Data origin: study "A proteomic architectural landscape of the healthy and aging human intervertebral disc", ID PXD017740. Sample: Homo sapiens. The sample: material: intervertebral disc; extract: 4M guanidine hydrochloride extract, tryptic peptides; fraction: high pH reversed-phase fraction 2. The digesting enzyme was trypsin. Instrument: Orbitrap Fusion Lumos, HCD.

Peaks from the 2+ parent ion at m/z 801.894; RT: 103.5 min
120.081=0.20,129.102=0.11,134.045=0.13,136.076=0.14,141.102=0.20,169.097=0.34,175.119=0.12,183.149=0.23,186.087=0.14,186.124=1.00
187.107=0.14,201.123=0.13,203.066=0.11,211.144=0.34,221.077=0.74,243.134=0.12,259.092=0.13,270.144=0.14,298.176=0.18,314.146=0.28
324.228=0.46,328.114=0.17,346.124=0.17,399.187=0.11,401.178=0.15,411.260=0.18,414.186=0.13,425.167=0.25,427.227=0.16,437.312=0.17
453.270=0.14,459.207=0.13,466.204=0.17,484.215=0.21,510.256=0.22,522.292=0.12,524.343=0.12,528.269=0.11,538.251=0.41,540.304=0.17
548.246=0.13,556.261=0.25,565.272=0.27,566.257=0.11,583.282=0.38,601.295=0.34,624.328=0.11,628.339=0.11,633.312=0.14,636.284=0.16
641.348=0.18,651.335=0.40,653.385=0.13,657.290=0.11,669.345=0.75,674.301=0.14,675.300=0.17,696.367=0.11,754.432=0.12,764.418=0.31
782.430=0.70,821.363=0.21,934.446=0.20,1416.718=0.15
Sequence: EESPLLIGQQSTVSD
Conf.: 99%
Modifications: none
Formula: C67H111N17O28
Matched intensity: 49%
Backbone bonds with an ion: 8 of 14
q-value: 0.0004
Protein: Fibronectin (FN1, P02751)
Taxon: Homo sapiens
Precursor neutral mass: 1601.773 Da
Termini: one end was not made by the enzyme
Peak annotations:
669.345 b6
221.077 y2
782.430 b7
324.228 PLL internal
538.251 b5-18
651.335 b6-18
764.418 b7-18
314.146 GQQ internal
556.261 b5
425.167 b4-18
821.363 y8
934.446 y9
298.176 SPL internal
411.260 SPLL internal
641.348 a6
346.124 b3
437.312 PLLI internal
328.114 b3-18
636.284 y6
427.227 IGQQ internal
401.178 GQQS internal
259.092 b2
134.045 y1
754.432 a7
528.269 a5
203.066 y2-18